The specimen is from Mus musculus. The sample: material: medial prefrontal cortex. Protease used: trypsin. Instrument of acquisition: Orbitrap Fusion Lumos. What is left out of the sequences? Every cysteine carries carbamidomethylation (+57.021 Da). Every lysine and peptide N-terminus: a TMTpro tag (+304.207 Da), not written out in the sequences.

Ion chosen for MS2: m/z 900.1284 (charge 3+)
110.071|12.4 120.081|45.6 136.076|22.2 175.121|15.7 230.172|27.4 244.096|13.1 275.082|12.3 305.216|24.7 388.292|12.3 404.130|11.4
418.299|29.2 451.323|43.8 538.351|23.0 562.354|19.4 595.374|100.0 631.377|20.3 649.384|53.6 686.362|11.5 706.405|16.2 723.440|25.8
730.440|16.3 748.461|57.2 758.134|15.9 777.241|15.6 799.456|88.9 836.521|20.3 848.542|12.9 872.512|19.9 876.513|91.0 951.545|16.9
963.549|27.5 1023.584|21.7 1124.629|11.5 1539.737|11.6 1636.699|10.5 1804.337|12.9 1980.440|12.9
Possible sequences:
- LGSSVQFTCNEGYDLQGSK, 99%
Chemical formula: C104[13C]14H186N26[15N]4O39S
Calculated monoisotopic mass: 2697.3565 Da
Precursor error: +2.5 ppm
Matched intensity: 67%
Protein match: CUB and Sushi multiple domains 2 (Csmd2, V9GX34)
Location: 406-424
Species: Mus musculus
Measured neutral mass: 2697.363 Da
Fragment ions:
110.071|12.4(none) 120.081|45.6(imm F) 136.076|22.2(imm Y) 175.121|15.7(none) 230.172|27.4(none) 244.096|13.1(none) 275.082|12.3(internal-CN) 305.216|24.7(cleaved tag) 388.292|12.3(none) 404.130|11.4(none)
418.299|29.2(b1) 451.323|43.8(y1) 538.351|23.0(y2) 562.354|19.4(b3) 595.374|100.0(y3) 631.377|20.3(b4-H2O) 649.384|53.6(b4) 686.362|11.5(none) 706.405|16.2(y4-NH3) 723.440|25.8(y4)
730.440|16.3(b5-H2O) 748.461|57.2(b5) 758.134|15.9(none) 777.241|15.6(none) 799.456|88.9(none) 836.521|20.3(y5) 848.542|12.9(none) 872.512|19.9(none) 876.513|91.0(b6) 951.545|16.9(y6)
963.549|27.5(none) 1023.584|21.7(b7) 1124.629|11.5(b8) 1539.737|11.6(none) 1636.699|10.5(none) 1804.337|12.9(none) 1980.440|12.9(none)